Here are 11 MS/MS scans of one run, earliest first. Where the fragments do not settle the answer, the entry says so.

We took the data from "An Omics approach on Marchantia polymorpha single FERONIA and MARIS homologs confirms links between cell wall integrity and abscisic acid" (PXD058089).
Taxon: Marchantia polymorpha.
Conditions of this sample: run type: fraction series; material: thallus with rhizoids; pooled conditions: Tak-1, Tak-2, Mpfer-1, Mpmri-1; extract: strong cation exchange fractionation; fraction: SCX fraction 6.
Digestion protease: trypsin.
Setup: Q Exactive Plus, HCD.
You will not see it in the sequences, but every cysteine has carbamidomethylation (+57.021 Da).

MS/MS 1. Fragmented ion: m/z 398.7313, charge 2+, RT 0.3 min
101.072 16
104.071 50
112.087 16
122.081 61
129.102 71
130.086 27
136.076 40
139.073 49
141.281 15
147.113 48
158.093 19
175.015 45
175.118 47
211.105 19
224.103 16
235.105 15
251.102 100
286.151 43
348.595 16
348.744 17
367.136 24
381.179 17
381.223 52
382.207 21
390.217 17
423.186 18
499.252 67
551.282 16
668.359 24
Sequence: unknown

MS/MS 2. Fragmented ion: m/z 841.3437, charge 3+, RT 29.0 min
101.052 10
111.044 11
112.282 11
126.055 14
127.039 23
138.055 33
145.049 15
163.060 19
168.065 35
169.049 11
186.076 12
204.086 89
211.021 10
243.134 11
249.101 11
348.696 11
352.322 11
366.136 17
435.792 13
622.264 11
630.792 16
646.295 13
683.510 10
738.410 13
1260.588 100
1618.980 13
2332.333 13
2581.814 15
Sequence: unidentified

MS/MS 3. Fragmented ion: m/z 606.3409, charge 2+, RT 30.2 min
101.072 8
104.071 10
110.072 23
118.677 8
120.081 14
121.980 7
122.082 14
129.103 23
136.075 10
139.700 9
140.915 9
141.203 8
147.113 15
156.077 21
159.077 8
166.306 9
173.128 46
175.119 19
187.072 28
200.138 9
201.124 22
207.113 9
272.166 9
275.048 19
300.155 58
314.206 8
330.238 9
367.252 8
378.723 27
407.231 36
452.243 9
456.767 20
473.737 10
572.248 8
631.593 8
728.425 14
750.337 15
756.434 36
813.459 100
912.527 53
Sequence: DAIVGPSTAKPR (95%)
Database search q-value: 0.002
Order not fixed by the main ion series: D1-A2, P6-K10
Ion assignments:
101.072 8 ?
104.071 10 ?
110.072 23 ?
118.677 8 ?
120.081 14 ?
121.980 7 ?
122.082 14 ?
129.103 23 ?
136.075 10 ?
139.700 9 ?
140.915 9 ?
141.203 8 ?
147.113 15 ?
156.077 21 ?
159.077 8 a2
166.306 9 ?
173.128 46 ?
175.119 19 y1
187.072 28 b2
200.138 9 int. AK
201.124 22 ?
207.113 9 ?
272.166 9 y2
275.048 19 ?
300.155 58 b3
314.206 8 ?
330.238 9 ?
367.252 8 ?
378.723 27 y7++
407.231 36 y8++
452.243 9 ?
456.767 20 y9++
473.737 10 ?
572.248 8 ?
631.593 8 ?
728.425 14 ?
750.337 15 ?
756.434 36 y7
813.459 100 y8
912.527 53 y9

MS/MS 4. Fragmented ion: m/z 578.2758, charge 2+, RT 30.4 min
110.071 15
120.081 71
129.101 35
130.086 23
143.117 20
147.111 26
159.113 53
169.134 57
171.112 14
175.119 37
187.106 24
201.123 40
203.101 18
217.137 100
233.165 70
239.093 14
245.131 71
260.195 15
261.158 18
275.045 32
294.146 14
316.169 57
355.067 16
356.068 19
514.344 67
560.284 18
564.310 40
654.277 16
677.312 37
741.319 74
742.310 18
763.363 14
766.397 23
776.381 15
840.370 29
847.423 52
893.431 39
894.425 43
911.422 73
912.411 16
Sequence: IMAVSSSM[Oxidation]ASR (60%) / other (40%)
Ion assignments:
110.071 15 ?
120.081 71 ?
129.101 35 ?
130.086 23 ?
143.117 20 ?
147.111 26 ?
159.113 53 ?
169.134 57 ?
171.112 14 ?
175.119 37 y1
187.106 24 ?
201.123 40 ?
203.101 18 ?
217.137 100 a2
233.165 70 ?
239.093 14 ?
245.131 71 b2
260.195 15 ?
261.158 18 ?
275.045 32 ?
294.146 14 ?
316.169 57 b3
355.067 16 ?
356.068 19 ?
514.344 67 ?
560.284 18 ?
564.310 40 ?
654.277 16 ?
677.312 37 ?
741.319 74 y7
742.310 18 ?
763.363 14 ?
766.397 23 ?
776.381 15 ?
840.370 29 ?
847.423 52 y9-CH4SO
893.431 39 ?
894.425 43 ?
911.422 73 y9
912.411 16 ?

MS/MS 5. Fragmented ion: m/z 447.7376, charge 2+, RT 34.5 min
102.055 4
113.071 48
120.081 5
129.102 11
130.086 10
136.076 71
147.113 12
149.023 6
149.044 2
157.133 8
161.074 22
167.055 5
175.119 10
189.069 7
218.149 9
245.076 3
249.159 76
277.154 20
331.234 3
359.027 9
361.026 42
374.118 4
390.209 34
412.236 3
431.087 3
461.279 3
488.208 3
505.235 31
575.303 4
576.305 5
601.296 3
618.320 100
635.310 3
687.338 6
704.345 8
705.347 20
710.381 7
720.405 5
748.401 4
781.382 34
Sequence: LYLDSQR (85%) / other (15%)
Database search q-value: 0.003
Order not fixed by the main ion series: S5-Q6
Ion assignments:
102.055 4 ?
113.071 48 ?
120.081 5 ?
129.102 11 ?
130.086 10 ?
136.076 71 imm Y
147.113 12 ?
149.023 6 ?
149.044 2 ?
157.133 8 ?
161.074 22 ?
167.055 5 ?
175.119 10 y1
189.069 7 ?
218.149 9 ?
245.076 3 ?
249.159 76 a2
277.154 20 b2
331.234 3 ?
359.027 9 ?
361.026 42 ?
374.118 4 ?
390.209 34 y3
412.236 3 ?
431.087 3 ?
461.279 3 ?
488.208 3 y4-NH3
505.235 31 y4
575.303 4 ?
576.305 5 ?
601.296 3 y5-NH3
618.320 100 y5
635.310 3 ?
687.338 6 ?
704.345 8 ?
705.347 20 ?
710.381 7 ?
720.405 5 ?
748.401 4 ?
781.382 34 y6

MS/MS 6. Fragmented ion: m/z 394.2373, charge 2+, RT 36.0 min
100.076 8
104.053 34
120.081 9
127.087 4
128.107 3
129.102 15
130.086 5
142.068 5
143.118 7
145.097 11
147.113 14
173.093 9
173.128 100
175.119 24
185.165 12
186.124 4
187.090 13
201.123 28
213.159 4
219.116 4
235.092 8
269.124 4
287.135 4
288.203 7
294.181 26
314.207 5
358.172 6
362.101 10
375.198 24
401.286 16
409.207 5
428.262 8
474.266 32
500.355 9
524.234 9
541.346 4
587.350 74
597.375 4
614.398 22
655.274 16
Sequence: SILVAER (40%) / other (60%)
Ion assignments:
100.076 8 ?
104.053 34 ?
120.081 9 ?
127.087 4 ?
128.107 3 ?
129.102 15 ?
130.086 5 ?
142.068 5 ?
143.118 7 ?
145.097 11 ?
147.113 14 ?
173.093 9 ?
173.128 100 a2
175.119 24 y1
185.165 12 int. LV-CO
186.124 4 ?
187.090 13 ?
201.123 28 b2
213.159 4 int. LV
219.116 4 ?
235.092 8 ?
269.124 4 ?
287.135 4 y2-NH3
288.203 7 ?
294.181 26 y5++
314.207 5 b3
358.172 6 y3-NH3
362.101 10 ?
375.198 24 y3
401.286 16 ?
409.207 5 ?
428.262 8 ?
474.266 32 y4
500.355 9 ?
524.234 9 ?
541.346 4 ?
587.350 74 y5
597.375 4 ?
614.398 22 ?
655.274 16 ?

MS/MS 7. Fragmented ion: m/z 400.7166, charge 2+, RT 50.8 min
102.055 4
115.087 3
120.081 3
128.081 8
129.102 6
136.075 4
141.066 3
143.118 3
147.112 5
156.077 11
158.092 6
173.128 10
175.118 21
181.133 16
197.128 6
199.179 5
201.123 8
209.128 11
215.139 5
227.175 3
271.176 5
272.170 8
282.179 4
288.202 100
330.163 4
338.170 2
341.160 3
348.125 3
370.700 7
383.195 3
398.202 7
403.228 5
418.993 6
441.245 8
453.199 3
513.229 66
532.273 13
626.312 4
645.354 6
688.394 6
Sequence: none found

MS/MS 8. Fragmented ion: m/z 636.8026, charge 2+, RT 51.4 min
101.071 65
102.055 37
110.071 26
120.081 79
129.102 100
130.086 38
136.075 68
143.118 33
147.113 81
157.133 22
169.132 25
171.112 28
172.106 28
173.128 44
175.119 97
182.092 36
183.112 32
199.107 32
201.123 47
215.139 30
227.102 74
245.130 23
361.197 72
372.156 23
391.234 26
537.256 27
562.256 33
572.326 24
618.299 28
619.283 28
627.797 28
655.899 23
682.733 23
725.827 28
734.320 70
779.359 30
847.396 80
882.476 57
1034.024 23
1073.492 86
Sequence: QAPEIGSGGDWR (90%)
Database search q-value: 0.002
Order not fixed by the main ion series: Q1-A2, P3-E4, G6-D10
Ion assignments:
101.071 65 a1
102.055 37 imm E
110.071 26 ?
120.081 79 ?
129.102 100 ?
130.086 38 ?
136.075 68 ?
143.118 33 ?
147.113 81 ?
157.133 22 ?
169.132 25 ?
171.112 28 ?
172.106 28 a2
173.128 44 ?
175.119 97 y1
182.092 36 b2-H2O
183.112 32 ?
199.107 32 ?
201.123 47 ?
215.139 30 ?
227.102 74 ?
245.130 23 ?
361.197 72 y2
372.156 23 ?
391.234 26 ?
537.256 27 y10++
562.256 33 ?
572.326 24 ?
618.299 28 ?
619.283 28 ?
627.797 28 parent-H2O++
655.899 23 ?
682.733 23 ?
725.827 28 ?
734.320 70 y7
779.359 30 b9-H2O
847.396 80 y8
882.476 57 ?
1034.024 23 ?
1073.492 86 y10

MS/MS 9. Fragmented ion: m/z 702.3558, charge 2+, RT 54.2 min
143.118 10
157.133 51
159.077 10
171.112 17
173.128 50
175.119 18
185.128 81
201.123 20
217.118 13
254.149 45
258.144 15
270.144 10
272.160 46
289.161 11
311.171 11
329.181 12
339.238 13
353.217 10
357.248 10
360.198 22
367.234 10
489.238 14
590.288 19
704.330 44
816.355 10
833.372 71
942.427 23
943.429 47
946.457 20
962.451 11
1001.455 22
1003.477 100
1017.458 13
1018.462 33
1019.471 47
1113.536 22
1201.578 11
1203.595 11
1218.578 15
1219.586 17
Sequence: unassigned

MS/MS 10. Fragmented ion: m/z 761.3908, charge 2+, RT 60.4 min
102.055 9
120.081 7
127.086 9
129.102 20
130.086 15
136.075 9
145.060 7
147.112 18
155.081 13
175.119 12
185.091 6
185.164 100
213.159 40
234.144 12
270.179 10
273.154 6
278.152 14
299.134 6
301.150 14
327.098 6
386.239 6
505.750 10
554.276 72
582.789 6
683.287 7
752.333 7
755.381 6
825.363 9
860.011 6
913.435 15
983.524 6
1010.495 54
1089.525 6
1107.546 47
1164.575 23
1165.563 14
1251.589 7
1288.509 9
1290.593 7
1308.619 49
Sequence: no peptide assigned

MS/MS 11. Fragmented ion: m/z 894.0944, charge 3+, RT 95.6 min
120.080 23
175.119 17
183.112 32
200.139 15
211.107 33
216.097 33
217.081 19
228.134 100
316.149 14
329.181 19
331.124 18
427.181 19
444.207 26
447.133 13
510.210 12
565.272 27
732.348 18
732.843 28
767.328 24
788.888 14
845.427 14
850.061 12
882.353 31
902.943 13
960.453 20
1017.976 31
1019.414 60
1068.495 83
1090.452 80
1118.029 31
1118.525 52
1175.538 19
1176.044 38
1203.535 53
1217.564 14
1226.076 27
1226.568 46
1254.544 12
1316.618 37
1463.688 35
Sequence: unknown